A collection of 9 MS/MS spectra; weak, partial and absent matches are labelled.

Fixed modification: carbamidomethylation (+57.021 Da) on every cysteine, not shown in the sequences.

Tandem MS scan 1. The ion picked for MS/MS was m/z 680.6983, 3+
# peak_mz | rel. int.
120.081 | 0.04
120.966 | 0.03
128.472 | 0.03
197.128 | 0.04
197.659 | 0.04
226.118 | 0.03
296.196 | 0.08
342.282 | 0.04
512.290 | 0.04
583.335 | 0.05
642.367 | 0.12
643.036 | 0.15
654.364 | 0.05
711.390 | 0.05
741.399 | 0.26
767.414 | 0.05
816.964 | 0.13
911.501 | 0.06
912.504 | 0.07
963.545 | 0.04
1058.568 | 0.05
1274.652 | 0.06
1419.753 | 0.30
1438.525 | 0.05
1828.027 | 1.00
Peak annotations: nothing assigned
Proposed sequence: none found

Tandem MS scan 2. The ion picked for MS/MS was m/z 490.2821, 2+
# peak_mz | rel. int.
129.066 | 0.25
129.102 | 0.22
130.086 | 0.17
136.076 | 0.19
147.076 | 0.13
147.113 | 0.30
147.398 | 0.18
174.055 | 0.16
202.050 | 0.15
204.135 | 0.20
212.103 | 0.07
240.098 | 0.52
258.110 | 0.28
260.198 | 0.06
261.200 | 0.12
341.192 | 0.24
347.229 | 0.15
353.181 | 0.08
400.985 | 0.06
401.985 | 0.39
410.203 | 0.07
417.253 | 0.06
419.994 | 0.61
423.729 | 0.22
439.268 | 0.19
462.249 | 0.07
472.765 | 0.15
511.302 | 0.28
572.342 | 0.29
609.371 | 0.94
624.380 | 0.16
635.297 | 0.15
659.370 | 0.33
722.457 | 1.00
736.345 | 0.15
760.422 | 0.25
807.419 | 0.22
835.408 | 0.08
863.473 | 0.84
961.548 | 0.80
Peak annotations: nothing assigned
Proposed sequence: not identified

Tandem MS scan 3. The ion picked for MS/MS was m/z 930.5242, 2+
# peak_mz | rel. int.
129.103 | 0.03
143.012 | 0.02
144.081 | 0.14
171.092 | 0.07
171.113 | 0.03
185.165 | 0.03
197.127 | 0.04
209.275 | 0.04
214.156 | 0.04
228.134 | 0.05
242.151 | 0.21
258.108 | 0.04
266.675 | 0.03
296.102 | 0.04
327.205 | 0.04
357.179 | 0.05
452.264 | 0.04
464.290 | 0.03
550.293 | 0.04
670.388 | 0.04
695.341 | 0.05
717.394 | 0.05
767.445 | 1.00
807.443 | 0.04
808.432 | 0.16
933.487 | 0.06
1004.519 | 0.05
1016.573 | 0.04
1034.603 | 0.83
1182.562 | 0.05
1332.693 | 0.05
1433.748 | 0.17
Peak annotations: nothing assigned
Proposed sequence: no confident match

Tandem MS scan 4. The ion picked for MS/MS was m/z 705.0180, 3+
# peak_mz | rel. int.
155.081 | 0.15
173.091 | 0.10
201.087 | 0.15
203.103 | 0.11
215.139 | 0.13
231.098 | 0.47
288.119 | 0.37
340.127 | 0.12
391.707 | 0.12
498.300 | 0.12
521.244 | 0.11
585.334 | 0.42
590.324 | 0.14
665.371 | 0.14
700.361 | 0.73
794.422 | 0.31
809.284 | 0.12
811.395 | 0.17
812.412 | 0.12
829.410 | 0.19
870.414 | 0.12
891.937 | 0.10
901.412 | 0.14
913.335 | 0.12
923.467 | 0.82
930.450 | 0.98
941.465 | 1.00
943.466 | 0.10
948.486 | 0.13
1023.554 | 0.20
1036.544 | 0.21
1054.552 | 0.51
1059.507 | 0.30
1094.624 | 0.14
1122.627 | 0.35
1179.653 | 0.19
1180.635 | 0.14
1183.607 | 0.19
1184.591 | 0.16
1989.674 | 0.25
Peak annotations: a2 (173.091), b2 (201.087), ET-CO internal (203.103), LT internal (215.139), ET internal (231.098), y4 (498.300), y9-NH3++ (521.244), y5 (585.334), b6-H2O (665.371), b7-H2O (794.422), y7-NH3 (811.395), b7 (812.412), b8-H2O (923.467), b8 (941.465), b9-H2O (1036.544), b9 (1054.552), b10 (1183.607)
Proposed sequence: EALNRVEELETENSHLTK at M+1 - 90%
Mods: none
Matched intensity: 49%

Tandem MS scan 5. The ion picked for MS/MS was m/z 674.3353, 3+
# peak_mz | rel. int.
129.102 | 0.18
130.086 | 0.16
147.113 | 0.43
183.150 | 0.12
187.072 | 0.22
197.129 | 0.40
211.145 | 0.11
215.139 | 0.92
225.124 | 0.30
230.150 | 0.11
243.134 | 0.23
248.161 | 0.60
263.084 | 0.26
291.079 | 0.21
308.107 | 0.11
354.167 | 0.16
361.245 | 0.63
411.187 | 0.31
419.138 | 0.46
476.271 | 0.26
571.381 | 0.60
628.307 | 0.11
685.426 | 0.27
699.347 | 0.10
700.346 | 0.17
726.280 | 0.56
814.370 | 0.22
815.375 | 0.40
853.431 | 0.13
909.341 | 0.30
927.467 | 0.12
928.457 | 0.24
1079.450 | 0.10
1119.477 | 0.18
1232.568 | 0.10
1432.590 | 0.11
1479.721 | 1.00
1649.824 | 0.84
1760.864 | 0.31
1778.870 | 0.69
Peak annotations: nothing assigned
Proposed sequence: not identified

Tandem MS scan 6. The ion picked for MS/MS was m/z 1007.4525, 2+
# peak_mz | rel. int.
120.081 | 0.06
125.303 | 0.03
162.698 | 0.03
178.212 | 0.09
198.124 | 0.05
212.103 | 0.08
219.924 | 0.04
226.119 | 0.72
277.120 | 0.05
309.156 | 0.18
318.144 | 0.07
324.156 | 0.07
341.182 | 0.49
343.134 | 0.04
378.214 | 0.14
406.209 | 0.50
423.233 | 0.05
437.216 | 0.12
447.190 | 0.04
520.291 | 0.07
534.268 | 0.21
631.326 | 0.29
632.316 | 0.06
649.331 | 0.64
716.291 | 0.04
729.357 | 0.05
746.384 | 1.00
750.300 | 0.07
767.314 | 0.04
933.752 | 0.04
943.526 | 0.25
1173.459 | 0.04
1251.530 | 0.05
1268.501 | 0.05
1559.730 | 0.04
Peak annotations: imm(F) (120.081), NP internal (212.103), y2-H2O (226.119), FE internal (277.120), NPP internal (309.156), b3-H2O (318.144), y3-NH3 (324.156), y3 (341.182), NNN internal (343.134), NPPP internal (406.209), y4-H2O (437.216), b4-H2O (447.190), PPNPQ internal (534.268), y6-NH3 (632.316), y6 (649.331), y7-NH3 (729.357), y7 (746.384), b7-NH3 (750.300), b7 (767.314)
Proposed sequence: STFESNTSANNNPPPNPQP at M+1 - 20%; alternatively M[Oxidation]SSM[Oxidation]MRYSYVWNALSR - 15%; alternatively M[Oxidation]SSMM[Oxidation]RYSYVWNALSR - 15%; alternatively MSSM[Oxidation]M[Oxidation]RYSYVWNALSR - 5%

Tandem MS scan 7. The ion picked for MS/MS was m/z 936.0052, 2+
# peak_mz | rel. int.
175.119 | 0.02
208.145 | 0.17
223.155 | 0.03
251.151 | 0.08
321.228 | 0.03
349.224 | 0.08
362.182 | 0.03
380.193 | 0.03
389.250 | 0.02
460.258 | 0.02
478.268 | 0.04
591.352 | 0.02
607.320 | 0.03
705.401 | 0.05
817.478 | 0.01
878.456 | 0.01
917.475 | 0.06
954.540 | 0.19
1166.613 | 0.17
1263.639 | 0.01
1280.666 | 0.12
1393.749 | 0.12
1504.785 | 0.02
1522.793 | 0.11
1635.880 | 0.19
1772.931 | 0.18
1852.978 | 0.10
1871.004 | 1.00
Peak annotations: nothing assigned
Proposed sequence: none found

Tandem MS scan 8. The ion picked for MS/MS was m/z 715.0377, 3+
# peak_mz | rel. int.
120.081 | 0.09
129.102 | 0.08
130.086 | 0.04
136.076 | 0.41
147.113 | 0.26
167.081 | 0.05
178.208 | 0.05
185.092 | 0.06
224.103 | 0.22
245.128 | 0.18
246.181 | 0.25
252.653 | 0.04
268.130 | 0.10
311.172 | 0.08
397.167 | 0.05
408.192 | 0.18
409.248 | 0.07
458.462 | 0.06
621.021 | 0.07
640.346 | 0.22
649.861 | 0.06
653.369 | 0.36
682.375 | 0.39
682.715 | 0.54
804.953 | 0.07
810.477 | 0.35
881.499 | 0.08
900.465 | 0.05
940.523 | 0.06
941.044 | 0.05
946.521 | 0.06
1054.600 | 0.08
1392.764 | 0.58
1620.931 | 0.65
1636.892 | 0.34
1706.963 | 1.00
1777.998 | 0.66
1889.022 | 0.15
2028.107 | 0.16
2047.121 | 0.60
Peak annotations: nothing assigned
Proposed sequence: no confident match

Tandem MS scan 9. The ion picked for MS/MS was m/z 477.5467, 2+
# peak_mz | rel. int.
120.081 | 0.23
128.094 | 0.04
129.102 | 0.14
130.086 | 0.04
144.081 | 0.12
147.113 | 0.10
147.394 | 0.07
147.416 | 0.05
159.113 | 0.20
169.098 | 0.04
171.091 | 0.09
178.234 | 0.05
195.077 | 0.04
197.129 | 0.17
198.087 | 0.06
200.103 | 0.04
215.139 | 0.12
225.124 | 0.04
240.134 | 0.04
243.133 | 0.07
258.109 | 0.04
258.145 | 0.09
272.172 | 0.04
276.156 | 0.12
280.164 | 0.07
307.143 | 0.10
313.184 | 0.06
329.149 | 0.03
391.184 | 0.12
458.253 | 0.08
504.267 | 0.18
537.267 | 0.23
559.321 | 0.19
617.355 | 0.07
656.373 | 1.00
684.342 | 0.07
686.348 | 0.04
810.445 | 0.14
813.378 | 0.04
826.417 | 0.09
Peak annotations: nothing assigned
Proposed sequence: none found

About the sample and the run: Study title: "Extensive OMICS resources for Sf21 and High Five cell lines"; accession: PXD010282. The study covers Spodoptera frugiperda and Trichoplusia ni. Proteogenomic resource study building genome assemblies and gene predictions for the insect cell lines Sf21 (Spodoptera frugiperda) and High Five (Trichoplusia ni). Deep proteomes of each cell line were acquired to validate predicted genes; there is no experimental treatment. Cleavage enzyme: trypsin. Charge deconvolution was applied to those fragments whose charge was readable.